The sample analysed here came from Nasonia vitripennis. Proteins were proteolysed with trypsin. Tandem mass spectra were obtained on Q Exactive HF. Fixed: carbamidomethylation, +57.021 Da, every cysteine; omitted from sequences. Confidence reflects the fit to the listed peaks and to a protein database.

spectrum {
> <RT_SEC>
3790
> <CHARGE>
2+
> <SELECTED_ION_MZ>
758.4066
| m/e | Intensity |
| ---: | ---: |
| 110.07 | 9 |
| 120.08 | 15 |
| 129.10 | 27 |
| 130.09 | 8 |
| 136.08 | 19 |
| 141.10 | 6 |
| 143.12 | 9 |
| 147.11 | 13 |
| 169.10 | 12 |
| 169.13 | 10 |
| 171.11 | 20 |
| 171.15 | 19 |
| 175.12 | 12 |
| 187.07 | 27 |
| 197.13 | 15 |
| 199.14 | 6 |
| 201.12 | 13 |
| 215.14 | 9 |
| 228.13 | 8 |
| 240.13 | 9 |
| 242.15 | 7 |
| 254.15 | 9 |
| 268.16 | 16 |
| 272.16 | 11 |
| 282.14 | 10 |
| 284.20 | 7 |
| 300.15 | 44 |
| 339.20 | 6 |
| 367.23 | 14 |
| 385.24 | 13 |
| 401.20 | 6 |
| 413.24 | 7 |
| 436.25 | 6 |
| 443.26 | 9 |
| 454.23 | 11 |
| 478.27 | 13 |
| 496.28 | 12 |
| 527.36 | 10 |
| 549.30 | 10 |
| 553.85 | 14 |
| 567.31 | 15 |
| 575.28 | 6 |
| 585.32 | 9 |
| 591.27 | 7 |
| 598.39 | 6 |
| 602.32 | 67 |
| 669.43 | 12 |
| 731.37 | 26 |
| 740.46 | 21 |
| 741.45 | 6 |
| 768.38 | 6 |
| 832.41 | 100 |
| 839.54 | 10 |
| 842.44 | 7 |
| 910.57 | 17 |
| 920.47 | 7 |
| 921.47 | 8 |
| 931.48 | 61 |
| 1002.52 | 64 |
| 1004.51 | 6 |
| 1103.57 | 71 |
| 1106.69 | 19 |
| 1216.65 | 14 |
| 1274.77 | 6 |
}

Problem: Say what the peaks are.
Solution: 175.12 y1, 602.32 y6, 731.37 y7, 832.41 y8, 931.48 y9, 1002.52 y10, 1103.57 y11, 1216.65 y12, 187.07 b2, 300.15 b3, 413.24 b4, 585.32 b6, 282.14 b3-H2O, 496.28 b5-H2O, 567.31 b6-H2O, 272.16 a3, 385.24 a4, 141.10 int(PA-CO), 169.10 int(PA), 197.13 int(LT-H2O), 201.12 int(VT), 215.14 int(LT), 284.20 int(GLL), 401.20 int(AVTE)

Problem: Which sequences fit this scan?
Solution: EGLLTAVTEPATTGR
Confidence in the match: 99%
Further peaks fit a co-eluting peptide: AVAPAPVAVAAAPAIVK (2+), giving 147.11 y1, 171.11 b2, 242.15 b3, 339.20 b4, 527.36 y5, 598.39 y6, 669.43 y7, 740.46 y8, 839.54 y9, 910.57 y10, 1106.69 y12, 1274.77 y14